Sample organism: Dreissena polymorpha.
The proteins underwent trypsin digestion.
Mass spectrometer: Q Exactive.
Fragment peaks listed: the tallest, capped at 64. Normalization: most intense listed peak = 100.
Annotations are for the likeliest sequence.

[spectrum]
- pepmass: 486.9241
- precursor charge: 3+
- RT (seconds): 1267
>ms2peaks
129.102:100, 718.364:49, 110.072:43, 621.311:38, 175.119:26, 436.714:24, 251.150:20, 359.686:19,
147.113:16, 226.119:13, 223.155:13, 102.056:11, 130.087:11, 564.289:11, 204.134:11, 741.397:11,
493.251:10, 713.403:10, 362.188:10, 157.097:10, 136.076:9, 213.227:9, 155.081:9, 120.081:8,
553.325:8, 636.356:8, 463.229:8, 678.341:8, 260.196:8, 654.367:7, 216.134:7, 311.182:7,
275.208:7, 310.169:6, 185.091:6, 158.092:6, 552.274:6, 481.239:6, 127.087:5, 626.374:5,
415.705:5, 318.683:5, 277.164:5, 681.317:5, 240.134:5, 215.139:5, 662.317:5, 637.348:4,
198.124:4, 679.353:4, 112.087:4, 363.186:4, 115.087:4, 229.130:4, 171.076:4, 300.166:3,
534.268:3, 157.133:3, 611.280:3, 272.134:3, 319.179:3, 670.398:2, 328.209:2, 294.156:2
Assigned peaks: imm(R-NH3) = 112.09, imm(F) = 120.08, y1-NH3 = 158.09, y1 = 175.12, PGA internal = 226.12, y2-NH3 = 272.13, b4 2+ = 277.16, b2-NH3 = 311.18, b5-H2O 2+ = 318.68, b2 = 328.21, y7 2+ = 359.69, y4 = 493.25, b4 = 553.33, y5 = 564.29, y6 = 621.31, a5 = 626.37, b5-H2O = 636.36, b5 = 654.37, a6 = 713.40, y7 = 718.36, b6 = 741.40
Match: K[Carbamyl]RPQTSPGAGFNR
Probability correct: 80%
Other candidates: [Carbamyl]-KRPQTSPGAGFNR (5%)
The fragments leave the site open.
Protein match: Uncharacterized protein (DPMN_034226, A0A9D4M8K8); Position in protein: 213-225